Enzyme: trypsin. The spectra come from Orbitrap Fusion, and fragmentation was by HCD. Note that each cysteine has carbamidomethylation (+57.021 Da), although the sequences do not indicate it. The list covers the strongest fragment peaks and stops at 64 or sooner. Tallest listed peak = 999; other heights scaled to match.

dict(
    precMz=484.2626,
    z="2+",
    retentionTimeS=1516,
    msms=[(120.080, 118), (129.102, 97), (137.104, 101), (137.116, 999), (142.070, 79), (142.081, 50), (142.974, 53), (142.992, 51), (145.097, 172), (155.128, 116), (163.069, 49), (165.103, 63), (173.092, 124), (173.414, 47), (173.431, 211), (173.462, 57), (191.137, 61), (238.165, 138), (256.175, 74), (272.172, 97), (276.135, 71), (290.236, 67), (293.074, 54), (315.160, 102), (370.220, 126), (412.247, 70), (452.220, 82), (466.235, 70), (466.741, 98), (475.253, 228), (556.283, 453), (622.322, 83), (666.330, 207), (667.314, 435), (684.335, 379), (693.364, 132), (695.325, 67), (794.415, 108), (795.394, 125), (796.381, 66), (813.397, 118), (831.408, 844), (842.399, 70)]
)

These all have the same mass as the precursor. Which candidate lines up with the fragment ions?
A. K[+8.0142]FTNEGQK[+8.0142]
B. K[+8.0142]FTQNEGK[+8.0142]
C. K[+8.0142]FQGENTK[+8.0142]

C, i.e. K[+8.0142]FQGENTK[+8.0142]. Matched b and y ions per candidate: 4 for A, 4 for B and 8 for C.

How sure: firm, 99%
Fragment annotation:
ion	m/z
y1	155.128
y2	256.175
y3	370.220
y5	556.283
y6	684.335
y7	831.408
b3	412.247
b7	813.397
y1-H2O	137.116
y2-H2O	238.165
y6-H2O	666.330
y6-NH3	667.314
b6-NH3	695.325
b7-H2O	795.394
b7-NH3	796.381
prec-H2O²⁺	475.253
FQ internal	276.135
imm. F	120.080